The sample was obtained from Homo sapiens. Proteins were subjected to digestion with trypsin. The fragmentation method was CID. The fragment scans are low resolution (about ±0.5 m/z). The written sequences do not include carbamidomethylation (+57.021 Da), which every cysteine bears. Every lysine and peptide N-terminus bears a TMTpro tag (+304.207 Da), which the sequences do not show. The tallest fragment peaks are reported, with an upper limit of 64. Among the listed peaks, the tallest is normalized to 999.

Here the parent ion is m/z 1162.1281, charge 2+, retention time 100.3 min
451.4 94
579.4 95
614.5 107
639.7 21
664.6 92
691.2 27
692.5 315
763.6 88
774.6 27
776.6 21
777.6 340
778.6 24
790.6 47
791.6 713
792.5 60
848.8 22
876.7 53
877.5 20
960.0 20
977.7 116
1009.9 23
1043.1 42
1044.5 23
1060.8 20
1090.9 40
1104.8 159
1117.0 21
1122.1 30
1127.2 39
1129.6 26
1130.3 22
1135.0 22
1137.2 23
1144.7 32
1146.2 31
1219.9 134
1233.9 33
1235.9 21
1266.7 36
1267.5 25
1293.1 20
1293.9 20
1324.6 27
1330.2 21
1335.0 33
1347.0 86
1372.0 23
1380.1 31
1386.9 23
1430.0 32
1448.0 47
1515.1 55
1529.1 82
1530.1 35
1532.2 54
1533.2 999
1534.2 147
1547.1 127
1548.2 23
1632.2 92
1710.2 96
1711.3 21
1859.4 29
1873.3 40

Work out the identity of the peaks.
451.4 = y1, 614.5 = y2, 777.6 = y3, 876.7 = y4, 977.7 = y5, 1090.9 = y6, 1219.9 = y7, 1335.0 = y8, 1533.2 = y10, 1632.2 = y11, 1859.4 = y13, 579.4 = b2, 692.5 = b3, 791.6 = b4, 1104.8 = b7, 1233.9 = b8, 1347.0 = b9, 1448.0 = b10, 1547.1 = b11, 1710.2 = b12, 1873.3 = b13, 1515.1 = y10-H2O, 774.6 = b4-NH3, 1430.0 = b10-H2O, 1529.1 = b11-H2O, 664.6 = a3, 763.6 = a4, 778.6 = y3 iso1, 792.5 = b4 iso1, 1534.2 = y10 iso1, 1548.2 = b11 iso1, 1711.3 = b12 iso1

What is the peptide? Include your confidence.
1) CNLVPTDEITVYYK (prob. 99%)

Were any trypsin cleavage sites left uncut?
None were missed.

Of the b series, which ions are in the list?
b2, b3, b4, b7, b8, b9, b10, b11, b12 and b13.

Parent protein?
Isoleucine--tRNA ligase, cytoplasmic (IARS1, P41252), residues 1001 to 1014.

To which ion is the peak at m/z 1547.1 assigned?
m/z 1547.1 corresponds to b11, i.e. the first 11 residues (CNLVPTDEITV), charge 1+.